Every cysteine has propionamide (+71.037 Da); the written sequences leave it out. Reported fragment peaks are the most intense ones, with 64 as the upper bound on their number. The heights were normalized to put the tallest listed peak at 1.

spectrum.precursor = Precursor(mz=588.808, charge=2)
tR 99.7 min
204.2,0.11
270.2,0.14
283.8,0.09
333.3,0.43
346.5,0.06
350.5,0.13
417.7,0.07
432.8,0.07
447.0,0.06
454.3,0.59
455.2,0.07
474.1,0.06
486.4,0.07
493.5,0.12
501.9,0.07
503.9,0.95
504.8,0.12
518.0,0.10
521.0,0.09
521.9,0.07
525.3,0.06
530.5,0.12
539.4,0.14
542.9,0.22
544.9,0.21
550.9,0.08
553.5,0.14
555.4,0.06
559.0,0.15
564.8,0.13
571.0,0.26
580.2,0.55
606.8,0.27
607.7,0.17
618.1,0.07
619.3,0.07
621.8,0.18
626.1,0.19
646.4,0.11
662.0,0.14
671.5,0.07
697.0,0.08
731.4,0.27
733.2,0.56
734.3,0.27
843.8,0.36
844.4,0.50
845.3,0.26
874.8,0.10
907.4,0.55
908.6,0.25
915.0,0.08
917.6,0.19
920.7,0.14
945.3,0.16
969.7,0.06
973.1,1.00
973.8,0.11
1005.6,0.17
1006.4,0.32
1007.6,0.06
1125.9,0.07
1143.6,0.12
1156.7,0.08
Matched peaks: 204.2 (y2), 270.2 (b3), 333.3 (y3), 454.3 (y7 2+), 503.9 (y8 2+), 618.1 (b5), 731.4 (b6), 733.2 (y6), 734.3 (y6 isotope), 844.4 (b7), 845.3 (b7 isotope), 907.4 (y7), 1006.4 (y8)
Best match: GLVCCLLEGK, firm
Elemental formula: C50H89N13O15S2; Calculated mass: 1175.6043 Da; Intensity explained: 40%; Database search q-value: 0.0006; Protein match: Sulfate adenylyltransferase (sat, A0ABQ0EAQ0); Species: Desulfovibrio falkowii

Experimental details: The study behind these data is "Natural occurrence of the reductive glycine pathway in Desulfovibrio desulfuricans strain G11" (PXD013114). Source organism: Desulfovibrio falkowii. Sample conditions: strain: G11 (DSM 7057); material: cells; medium: heterotrophic (acetate/H2/CO2/sulphate); time: late exponential phase. Proteins were digested with trypsin. Fragmentation was carried out by CID, with LTQ Orbitrap as the instrument. Expect fragment mass errors of up to 0.5 m/z.